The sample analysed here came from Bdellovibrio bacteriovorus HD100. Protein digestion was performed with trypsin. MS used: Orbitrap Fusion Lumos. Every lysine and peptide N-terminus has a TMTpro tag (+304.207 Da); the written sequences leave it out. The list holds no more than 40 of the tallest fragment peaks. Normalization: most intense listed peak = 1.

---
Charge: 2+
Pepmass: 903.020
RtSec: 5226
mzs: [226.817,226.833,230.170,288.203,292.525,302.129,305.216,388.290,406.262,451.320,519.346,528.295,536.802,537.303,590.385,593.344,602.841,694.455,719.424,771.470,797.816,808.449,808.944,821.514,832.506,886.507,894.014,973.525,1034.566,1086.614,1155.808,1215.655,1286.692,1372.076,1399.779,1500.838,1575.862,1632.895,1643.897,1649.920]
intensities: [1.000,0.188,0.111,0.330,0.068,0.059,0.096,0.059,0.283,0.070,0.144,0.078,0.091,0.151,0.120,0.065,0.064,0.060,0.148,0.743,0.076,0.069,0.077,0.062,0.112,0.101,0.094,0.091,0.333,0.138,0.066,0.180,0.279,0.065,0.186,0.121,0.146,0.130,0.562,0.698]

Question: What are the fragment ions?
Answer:
288.203: y2
771.470: y7
886.507: y8
973.525: y9
1086.614: y10
1215.655: y11
1286.692: y12
1399.779: y13
406.262: b1
519.346: b2
590.385: b3
719.424: b4
832.506: b5
1034.566: b7
894.014: p-H2O++
305.216: tag ion

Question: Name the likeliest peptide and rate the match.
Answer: TIAELSDLGALELR, confident

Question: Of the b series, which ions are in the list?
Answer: b1, b2, b3, b4, b5 and b7.

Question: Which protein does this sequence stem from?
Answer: UvrABC system protein A (uvrA, Q6MKF2), residues 354 to 367.

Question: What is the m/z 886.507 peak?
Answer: The identity of the m/z 886.507 peak is y8: the last 8 residues (DLGALELR), charge 1+.